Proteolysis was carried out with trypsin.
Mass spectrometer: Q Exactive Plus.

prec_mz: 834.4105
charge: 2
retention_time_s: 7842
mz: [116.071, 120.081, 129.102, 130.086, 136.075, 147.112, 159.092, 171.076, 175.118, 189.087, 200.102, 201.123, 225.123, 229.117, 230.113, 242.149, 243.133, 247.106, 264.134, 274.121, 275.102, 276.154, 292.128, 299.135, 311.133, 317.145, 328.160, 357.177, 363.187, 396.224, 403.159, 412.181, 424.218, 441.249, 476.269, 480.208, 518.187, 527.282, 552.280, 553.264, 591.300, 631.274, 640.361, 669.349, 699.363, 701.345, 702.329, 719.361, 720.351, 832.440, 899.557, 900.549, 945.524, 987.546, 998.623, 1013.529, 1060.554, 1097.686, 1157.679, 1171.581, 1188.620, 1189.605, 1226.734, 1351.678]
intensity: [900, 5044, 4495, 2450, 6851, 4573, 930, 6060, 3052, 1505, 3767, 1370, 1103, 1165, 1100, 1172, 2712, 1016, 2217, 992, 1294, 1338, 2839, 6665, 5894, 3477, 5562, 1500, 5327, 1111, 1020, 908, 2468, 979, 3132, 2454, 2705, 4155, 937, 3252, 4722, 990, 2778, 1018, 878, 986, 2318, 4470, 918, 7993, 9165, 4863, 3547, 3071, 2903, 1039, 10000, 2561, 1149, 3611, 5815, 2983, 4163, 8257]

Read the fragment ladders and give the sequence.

Since the precursor at m/z 834.4105 has charge 2+, its neutral mass is 1666.806 Da.

y series, read from the C-terminus, starting from water plus a proton (19.018):
y1 147.112: +128.094 = K
y2 276.154: +129.042 = E
y3 363.187: +87.033 = S
y4 476.269: +113.082 = L/I
y5 591.300: +115.031 = D
y6 719.361: +128.061 = Q
y7 832.440: +113.079 = L/I
y8 945.524: +113.084 = L/I
y9 1060.554: +115.030 = D
y10 1188.620: +128.066 = Q
y11 1351.678: +163.058 = Y
Delta mass, final y ion to intact peptide (MH+): 316.14 = tentatively C(+57.02) + R, order unknown

b series read N-terminus first; origin at a proton (1.007):
b2 189.087: +188.080 = tentatively G + M, or S + T, order unknown
b3 317.145: +128.058 = Q
b4 480.208: +163.063 = Y

These singly charged ions give only part of the sequence: <gap 188.080>QYQDLLQDLSEK. Mass does not tell L from I, so L stands for either.

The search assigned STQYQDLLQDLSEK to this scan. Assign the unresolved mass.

- ST: calculated 188.080, observed 188.080
The peptide's calculated mass is 1666.805 Da.

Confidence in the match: high
Assigned peaks:
| m/z | ion |
|---|---|
| 1060.554 | y(9) |
| 1351.678 | y(11) |
| 832.440 | y(7) |
| 136.075 | Imm-Y |
| 299.135 | b(3)-H2O |
| 171.076 | b(2)-H2O |
| 1188.620 | y(10) |
| 363.187 | y(3) |
| 591.300 | y(5) |
| 147.112 | y(1) |
| 129.102 | y(1)-H2O |
| 719.361 | y(6) |
| 1171.581 | y(10)-NH3 |
| 945.524 | y(8) |
| 317.145 | b(3) |
| 476.269 | y(4) |
| 292.128 | int(QY) |
| 480.208 | b(4) |
| 130.086 | y(1)-NH3 |
| 702.329 | y(6)-NH3 |
| 264.134 | int(QY-CO) |
| 189.087 | b(2) |
| 357.177 | int(QDL) |
| 201.123 | int(LS) |
| 276.154 | y(2) |
| 242.149 | int(LQ) |
| 229.117 | int(DL) |
| 230.113 | int(TQ) |
| 701.345 | y(6)-H2O |